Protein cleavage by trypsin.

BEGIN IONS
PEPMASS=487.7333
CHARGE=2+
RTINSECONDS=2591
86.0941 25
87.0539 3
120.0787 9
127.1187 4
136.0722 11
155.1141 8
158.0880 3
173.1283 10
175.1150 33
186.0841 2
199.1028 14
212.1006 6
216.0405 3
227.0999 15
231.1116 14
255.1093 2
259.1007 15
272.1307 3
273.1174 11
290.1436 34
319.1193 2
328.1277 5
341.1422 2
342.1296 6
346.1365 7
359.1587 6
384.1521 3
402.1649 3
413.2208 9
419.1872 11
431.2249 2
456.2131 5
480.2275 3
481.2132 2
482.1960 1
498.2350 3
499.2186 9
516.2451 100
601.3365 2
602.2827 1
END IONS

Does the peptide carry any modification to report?
Yes. Modification(s): cyclisation to pyroglutamate on the N-terminus.

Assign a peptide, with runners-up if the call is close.
(-17.03)-QFSIPEDR
Match confidence: 99%
Other candidates: nothing close

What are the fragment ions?
86.0941 imm(L/I) | 120.0787 imm(F) | 158.0880 y1-NH3 | 175.1150 y1 | 199.1028 int PE-CO | 227.0999 int PE | 231.1116 a2 | 259.1007 b2 | 272.1307 y2-H2O | 273.1174 y2-NH3 | 290.1436 y2 | 328.1277 b3-H2O | 342.1296 int PED | 346.1365 b3 | 402.1649 y3-NH3 | 419.1872 y3 | 498.2350 y4-H2O | 499.2186 y4-NH3 | 516.2451 y4

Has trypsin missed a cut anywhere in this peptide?
No missed sites.

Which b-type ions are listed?
b2 and b3.

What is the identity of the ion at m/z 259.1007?
m/z 259.1007 = b2; the first 2 residues (QF), charge 1+.

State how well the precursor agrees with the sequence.
The deviation from the calculated m/z of 487.7325 is +1.6 ppm.